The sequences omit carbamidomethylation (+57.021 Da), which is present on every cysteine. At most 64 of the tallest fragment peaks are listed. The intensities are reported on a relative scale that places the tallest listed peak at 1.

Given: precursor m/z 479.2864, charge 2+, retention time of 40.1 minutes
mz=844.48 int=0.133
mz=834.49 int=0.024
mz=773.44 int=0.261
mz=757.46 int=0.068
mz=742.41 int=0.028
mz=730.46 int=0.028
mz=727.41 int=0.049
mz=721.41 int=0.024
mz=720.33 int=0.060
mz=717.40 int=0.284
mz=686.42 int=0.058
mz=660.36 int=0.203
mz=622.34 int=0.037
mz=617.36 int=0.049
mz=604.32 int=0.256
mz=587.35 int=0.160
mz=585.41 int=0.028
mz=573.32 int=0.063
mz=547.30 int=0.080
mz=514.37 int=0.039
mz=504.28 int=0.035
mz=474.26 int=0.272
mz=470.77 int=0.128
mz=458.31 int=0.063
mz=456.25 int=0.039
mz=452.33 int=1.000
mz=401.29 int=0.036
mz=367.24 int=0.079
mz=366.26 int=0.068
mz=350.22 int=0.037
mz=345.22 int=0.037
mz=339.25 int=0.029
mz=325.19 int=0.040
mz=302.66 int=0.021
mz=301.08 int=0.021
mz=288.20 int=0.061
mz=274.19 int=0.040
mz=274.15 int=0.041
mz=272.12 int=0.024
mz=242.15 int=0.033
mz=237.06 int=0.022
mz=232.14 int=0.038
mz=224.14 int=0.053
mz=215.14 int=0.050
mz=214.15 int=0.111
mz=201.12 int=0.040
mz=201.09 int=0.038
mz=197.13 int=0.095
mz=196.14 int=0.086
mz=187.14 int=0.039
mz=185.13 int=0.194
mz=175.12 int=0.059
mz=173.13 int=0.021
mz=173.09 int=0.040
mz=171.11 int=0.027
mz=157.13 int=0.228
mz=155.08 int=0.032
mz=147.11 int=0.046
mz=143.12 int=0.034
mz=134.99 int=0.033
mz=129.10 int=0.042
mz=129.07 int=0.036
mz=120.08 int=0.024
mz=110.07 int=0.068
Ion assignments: {"y1-H2O": 129.10, "y1": 147.11, "a2": 157.13, "b2": 185.13, "y4-H2O": 456.25, "p-NH3^2": 470.77, "y4": 474.26, "y5": 573.32, "y6": 660.36, "y7": 773.44, "y8": 844.48}
Peptide call: LALSVPTEK
Assignment confidence: 99%
Also possible: none close
Modifications: none | Molecular formula: C43H76N10O14 | Explained intensity: 29% | Cleavages seen: 6 of 8 | Source protein: Uveal autoantigen with coiled-coil domains and ankyrin repeats (Uaca, Q8CGB3) | Observed mass: 956.558 Da | Stretches of unproven order: P6-E8

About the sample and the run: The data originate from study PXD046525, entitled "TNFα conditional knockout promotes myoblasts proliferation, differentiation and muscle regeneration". organism=Mus musculus. Experimental condition: material: primary myoblasts; genotype: floxed control (Tnf flox); time: 2 days differentiation; extract: nuclear protein fraction. Protease: trypsin. MS2 spectra: HCD, acquired on Orbitrap Exploris 480.